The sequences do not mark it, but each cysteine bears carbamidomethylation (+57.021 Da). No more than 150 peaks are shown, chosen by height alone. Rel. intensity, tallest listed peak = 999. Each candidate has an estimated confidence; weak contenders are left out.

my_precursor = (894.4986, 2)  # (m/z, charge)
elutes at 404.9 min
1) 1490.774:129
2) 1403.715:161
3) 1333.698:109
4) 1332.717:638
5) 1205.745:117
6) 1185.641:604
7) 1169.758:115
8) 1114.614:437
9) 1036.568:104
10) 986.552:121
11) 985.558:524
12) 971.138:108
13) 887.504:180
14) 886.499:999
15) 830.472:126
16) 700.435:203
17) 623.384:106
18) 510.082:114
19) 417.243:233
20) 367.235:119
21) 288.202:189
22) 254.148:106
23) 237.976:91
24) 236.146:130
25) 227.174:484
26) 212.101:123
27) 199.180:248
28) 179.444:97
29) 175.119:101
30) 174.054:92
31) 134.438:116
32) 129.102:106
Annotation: y8 at 886.50, y12 at 1332.72, y11 at 1185.64, y9 at 985.56, b2 at 227.17, y10 at 1114.61, a2 at 199.18, y3 at 417.24, y6 at 700.44, y2 at 288.20, y8 iso1 at 887.50, y14 at 1490.77, b4-H2O at 367.24, y1 at 175.12
First choice: LLASAFAEVGEGLIELR
Confidence: 99%
Could also be: none in contention
PTMs: none
Formula: C81H134N20O25
Calculated monoisotopic mass: 1786.9829 Da
Error: -0.1 ppm
Cleavages seen: 11 of 16
Measured neutral mass: 1786.983 Da
Stretches of unproven order: S4-A5, G10-E11, G12-I14

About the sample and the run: Organism: Trichoplax sp. H2. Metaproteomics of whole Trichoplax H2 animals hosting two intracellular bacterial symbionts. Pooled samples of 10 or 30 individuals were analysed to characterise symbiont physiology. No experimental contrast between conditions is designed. Recorded for this sample: material: whole animals. The digesting enzyme was trypsin. Recorded with HCD fragmentation (instrument: Q Exactive).